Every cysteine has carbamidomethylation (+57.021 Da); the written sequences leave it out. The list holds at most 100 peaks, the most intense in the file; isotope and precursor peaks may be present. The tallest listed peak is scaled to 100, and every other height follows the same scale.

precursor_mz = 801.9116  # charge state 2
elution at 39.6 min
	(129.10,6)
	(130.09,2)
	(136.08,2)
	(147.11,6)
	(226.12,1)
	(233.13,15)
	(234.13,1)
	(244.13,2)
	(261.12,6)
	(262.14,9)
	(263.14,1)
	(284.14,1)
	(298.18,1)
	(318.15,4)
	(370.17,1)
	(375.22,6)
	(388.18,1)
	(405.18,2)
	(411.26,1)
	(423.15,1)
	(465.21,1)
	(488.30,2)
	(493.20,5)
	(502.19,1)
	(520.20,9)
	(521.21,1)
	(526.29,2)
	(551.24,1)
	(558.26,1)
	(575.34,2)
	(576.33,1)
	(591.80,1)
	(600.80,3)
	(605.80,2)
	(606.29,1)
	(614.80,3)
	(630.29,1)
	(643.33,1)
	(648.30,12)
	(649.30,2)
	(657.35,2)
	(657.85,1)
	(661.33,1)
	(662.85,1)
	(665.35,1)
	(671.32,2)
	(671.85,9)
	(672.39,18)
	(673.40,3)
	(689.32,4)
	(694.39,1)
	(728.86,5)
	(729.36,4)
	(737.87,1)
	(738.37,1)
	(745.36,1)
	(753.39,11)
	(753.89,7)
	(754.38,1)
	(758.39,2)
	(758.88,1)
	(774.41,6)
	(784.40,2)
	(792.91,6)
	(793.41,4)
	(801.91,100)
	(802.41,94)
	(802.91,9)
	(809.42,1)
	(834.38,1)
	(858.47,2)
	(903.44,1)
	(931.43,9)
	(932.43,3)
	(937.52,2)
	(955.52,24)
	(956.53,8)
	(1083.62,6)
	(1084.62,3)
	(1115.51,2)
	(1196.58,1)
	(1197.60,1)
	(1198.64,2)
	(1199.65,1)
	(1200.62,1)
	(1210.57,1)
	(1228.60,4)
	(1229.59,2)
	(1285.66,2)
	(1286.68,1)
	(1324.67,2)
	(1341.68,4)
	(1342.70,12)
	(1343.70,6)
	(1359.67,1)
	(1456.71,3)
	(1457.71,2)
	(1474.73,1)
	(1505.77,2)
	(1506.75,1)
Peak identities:
- y1 +K, 147.11
- y2 +D, 262.14
- y3 +L, 375.22
- y4 +L, 488.30
- y5 +S, 575.34
- y6 +P, 672.39
- y7 +W, 858.47
- y8 +P, 955.52
- y9 +K, 1083.62
- y10 +D, 1198.64
- y12 +GS, 1342.70
- y12²⁺, 671.85
- y13 +Y, 1505.77
- y13²⁺, 753.39
- b2 +PY, 261.12
- b3 +G, 318.15
- b4 +S, 405.18
- b5 +D, 520.20
- b6 +K, 648.30
- b7 +P, 745.36
- b8 +W, 931.43
- b10 +PS, 1115.51
- b10²⁺, 558.26
- b11 +L, 1228.60
- b11²⁺, 614.80
- b12 +L, 1341.68
- b13 +D, 1456.71
- b13²⁺, 728.86
- y1-H2O, 129.10
- y1-NH3, 130.09
- y2-H2O, 244.13
- y8-H2O, 937.52
- y12-H2O²⁺, 662.85
- b5-H2O, 502.19
- b6-H2O, 630.29
- b11-H2O²⁺, 605.80
- a2, 233.13
- a8, 903.44
- p-H2O²⁺, 792.91
- p²⁺, 801.91
- internal PW, 284.14
- internal PSL, 298.18
- internal GSDK, 388.18
- internal PSLL, 411.26
- internal YGSD, 423.15
- internal PSLLD, 526.29
- internal PWPSLL, 694.39
- imm. Y, 136.08
- a2 M+1, 234.13
- y2 M+1, 263.14
- b5 M+1, 521.21
- b11-H2O²⁺ M+1, 606.29
- b6 M+1, 649.30
- y6 M+1, 673.40
- b13²⁺ M+1, 729.36
- y13²⁺ M+1, 753.89
- y13²⁺ M+2, 754.38
- p-H2O²⁺ M+1, 793.41
- p²⁺ M+1, 802.41
- p²⁺ M+2, 802.91
- b8 M+1, 932.43
- y8 M+1, 956.53
- y9 M+1, 1084.62
- b11 M+1, 1229.59
- y12 M+1, 1343.70
- b13 M+1, 1457.71
Leading candidate: PYGSDKPWPSLLDK - 99%
Calculated mass: 1601.8090 Da
Precursor mass error: -0.2 ppm
Bond coverage: 13 of 13
Taxon: Homo sapiens

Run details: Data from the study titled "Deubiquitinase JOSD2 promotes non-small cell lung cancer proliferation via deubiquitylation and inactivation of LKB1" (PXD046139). The sample analysed here came from Homo sapiens. The sample: material: cell lysate affinity pull-down. Digestion enzyme: trypsin. Measured on Q Exactive Plus (HCD).